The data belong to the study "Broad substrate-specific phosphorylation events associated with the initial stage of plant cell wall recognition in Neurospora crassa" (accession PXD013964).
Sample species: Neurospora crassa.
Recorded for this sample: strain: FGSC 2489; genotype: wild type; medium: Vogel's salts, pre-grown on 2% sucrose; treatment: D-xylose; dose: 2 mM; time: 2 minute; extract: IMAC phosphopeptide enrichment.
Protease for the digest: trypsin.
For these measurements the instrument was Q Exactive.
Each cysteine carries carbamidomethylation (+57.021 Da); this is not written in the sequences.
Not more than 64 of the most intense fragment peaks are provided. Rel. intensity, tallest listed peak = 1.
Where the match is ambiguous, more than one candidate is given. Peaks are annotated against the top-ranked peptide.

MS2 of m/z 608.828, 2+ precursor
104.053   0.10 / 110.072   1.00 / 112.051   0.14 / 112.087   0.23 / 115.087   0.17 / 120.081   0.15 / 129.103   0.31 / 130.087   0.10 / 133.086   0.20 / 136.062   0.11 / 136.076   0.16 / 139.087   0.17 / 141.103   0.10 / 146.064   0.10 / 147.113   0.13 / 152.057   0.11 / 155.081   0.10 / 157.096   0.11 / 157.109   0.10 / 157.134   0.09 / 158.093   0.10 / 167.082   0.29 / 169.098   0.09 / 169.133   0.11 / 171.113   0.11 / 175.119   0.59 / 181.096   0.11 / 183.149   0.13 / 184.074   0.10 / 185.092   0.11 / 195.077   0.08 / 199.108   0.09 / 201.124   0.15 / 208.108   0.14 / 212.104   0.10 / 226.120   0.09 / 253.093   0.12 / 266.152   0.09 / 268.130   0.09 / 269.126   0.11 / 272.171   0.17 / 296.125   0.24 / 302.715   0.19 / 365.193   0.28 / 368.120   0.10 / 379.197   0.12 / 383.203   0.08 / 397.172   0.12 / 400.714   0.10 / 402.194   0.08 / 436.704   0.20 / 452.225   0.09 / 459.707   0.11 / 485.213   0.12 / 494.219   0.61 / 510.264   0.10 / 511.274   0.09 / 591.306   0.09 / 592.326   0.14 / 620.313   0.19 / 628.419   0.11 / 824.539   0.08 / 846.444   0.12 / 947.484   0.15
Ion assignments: R-NH3 immonium at 112.09 | a2+ at 129.10 | b2-H2O+ at 139.09 | b2+ at 157.10 | y1-H2O+ at 157.11 | y1-NH3+ at 158.09 | y1+ at 175.12 | y7+ at 846.44 | y8+ at 947.48
Plausible peptides: {"VGLTSEEVVQR": "90%"}
Elemental formula: C51H89N15O19
Bond coverage: 4 of 10
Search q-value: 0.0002
Protein's organism: Neurospora crassa
Order taken from the database: V1-G2, S5-Q10